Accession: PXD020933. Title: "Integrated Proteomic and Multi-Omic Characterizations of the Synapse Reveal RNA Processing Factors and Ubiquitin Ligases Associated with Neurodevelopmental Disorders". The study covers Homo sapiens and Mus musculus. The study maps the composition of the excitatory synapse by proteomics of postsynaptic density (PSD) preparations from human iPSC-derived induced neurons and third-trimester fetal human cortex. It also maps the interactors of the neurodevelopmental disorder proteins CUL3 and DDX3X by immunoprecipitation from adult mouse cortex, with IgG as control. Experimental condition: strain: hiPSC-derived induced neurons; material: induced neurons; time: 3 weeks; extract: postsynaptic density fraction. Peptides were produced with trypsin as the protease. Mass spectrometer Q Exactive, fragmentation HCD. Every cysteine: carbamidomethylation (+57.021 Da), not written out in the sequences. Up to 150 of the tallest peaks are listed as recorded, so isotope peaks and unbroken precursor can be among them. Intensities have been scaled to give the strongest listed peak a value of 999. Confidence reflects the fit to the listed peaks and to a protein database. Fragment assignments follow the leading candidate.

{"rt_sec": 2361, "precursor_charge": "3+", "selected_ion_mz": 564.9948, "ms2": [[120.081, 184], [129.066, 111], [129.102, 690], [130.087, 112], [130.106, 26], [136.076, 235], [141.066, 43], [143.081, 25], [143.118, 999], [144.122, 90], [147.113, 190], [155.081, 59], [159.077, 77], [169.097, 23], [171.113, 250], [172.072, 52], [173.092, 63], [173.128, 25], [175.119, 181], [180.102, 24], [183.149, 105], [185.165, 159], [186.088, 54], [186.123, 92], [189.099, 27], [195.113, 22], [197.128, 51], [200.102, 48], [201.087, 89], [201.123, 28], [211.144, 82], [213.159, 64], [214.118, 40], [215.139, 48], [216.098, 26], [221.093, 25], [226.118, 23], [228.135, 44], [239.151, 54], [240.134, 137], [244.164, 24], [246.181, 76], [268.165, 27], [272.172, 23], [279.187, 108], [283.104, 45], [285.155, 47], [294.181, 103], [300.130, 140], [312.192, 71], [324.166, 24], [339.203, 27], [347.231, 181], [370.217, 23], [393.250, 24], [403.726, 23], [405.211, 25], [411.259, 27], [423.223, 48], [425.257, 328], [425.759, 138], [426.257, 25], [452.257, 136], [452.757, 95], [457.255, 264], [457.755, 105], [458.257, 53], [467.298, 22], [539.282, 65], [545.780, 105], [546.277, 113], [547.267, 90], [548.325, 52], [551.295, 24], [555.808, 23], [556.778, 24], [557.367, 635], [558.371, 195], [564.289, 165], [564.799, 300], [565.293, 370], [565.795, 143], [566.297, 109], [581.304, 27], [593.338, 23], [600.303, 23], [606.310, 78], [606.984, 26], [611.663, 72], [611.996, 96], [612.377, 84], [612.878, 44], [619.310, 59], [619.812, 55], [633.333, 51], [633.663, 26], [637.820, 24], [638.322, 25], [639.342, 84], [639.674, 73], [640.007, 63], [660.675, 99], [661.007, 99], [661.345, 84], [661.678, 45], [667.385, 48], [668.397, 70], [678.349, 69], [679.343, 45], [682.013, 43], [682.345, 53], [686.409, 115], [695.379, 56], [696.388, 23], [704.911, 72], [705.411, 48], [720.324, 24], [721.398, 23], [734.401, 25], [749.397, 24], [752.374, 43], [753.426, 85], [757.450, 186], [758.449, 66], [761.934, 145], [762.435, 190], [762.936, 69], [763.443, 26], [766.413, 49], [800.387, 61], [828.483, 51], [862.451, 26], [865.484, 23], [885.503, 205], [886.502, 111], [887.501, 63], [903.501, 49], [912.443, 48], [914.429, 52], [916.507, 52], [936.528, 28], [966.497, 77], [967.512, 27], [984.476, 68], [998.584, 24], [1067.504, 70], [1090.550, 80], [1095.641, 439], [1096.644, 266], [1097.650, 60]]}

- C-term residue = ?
  Lysine (K).

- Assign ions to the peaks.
  int(GA) = 129.066, y1-H2O = 129.102, y1-NH3 = 130.087, y1-H2O M+1 = 130.106, int(AA) = 143.081, a2 = 143.118, a2 M+1 = 144.122, y1 = 147.113, b2 = 171.113, int(NG) = 172.072, int(AE-CO) = 173.092, int(TV-CO) = 173.128, int(PL-CO) = 183.149, int(GQ) = 186.088, int(IT-H2O) = 197.128, int(GAA) = 200.102, int(AE) = 201.087, int(TV) = 201.123, int(PL) = 211.144, int(IT) = 215.139, int(LN) = 228.135, y2 = 246.181, int(PLG) = 268.165, y5++ = 279.187, b3 = 285.155, int(PIT-H2O) = 294.181, int(NGQ) = 300.130, int(PIT) = 312.192, b4-H2O = 324.166, int(PLGA) = 339.203, y3 = 347.231, y7-H2O++ = 370.217, int(PITV) = 411.259, int(QKPL) = 467.298, int(PLGAAE) = 539.282, y11++ = 548.325, y5 = 557.367, y5 M+1 = 558.371, b6-NH3 = 581.304, y12++ = 612.377, y12++ M+1 = 612.878, a7 = 667.385, y6-H2O = 668.397, y6 = 686.409, b7 = 695.379, b7 M+1 = 696.388, y14++ = 704.911, y14++ M+1 = 705.411, y15-NH3++ = 753.426, y7 = 757.450, y7 M+1 = 758.449, y15++ = 761.934, y15++ M+1 = 762.435, y15++ M+2 = 762.936, y15++ M+3 = 763.443, y8 = 828.483, b9 = 865.484, y9 = 885.503, y9 M+1 = 886.502, y9 M+2 = 887.501, b10 = 936.528, y10 = 998.584, y11 = 1095.641, y11 M+1 = 1096.644, y11 M+2 = 1097.650

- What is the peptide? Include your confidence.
  GLNGQKPLGAAEPITVK [99%]

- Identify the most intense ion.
  Identity of m/z 143.118: a2 - the first 2 residues (GL), charge 1+, minus CO.

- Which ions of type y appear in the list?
  y1, y2, y3, y5, y6, y7, y8, y9, y10, y11, y12, y14 and y15.